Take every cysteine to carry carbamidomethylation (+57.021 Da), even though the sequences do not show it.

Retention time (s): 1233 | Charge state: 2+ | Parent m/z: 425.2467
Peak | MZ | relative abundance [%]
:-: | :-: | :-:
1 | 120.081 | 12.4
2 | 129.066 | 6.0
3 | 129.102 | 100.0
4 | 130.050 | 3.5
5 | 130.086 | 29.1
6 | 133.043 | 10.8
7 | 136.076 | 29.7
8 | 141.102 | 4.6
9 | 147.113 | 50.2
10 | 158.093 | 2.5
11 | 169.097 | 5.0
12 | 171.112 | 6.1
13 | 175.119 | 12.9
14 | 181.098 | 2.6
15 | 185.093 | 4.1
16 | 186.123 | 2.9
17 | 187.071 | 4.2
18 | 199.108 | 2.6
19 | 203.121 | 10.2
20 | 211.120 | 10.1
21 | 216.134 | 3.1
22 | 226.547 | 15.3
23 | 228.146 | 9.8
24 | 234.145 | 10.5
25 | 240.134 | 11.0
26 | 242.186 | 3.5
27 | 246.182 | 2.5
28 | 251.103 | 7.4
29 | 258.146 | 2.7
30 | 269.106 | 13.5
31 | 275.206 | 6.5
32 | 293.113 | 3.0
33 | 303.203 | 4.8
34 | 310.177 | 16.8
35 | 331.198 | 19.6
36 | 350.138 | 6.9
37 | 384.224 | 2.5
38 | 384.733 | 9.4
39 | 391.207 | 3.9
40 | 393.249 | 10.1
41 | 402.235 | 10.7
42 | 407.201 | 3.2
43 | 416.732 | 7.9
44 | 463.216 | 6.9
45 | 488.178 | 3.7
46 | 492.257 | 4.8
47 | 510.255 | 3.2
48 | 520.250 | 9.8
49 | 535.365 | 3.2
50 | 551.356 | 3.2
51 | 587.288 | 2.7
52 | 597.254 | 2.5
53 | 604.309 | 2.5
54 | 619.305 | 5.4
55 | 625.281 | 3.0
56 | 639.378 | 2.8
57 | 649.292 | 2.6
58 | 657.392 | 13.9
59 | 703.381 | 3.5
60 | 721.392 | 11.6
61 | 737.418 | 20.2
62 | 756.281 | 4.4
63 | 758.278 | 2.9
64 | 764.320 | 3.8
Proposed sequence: KGM[Oxidation]TIGVK [very high, 99%]
Chemical formula: C36H68N10O11S | Monoisotopic mass: 848.4790 Da | Neutral mass: 848.479 Da | Residues whose order the peaks leave open: M3-I5
Ions assigned:
- 129.102: y1-H2O
- 147.113: y1
- 130.086: y1-NH3
- 657.392: y7-CH4SO
- 721.392: y7
- 393.249: p-CH4SO++
- 416.732: p-NH3++
- 169.097: b2-NH3
- 303.203: y3
- 703.381: b7
- 186.123: b2
- 639.378: b7-CH4SO
- 587.288: b6-NH3
- 246.182: y2
- 604.309: b6

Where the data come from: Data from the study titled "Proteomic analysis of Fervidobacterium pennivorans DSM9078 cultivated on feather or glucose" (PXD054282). Taxon: Fervidobacterium pennivorans DSM 9078. Conditions of this sample: strain: DSM 9078; genome: CP003260. The peptides come from proteins digested with trypsin. Acquisition was done on Orbitrap Exploris 480.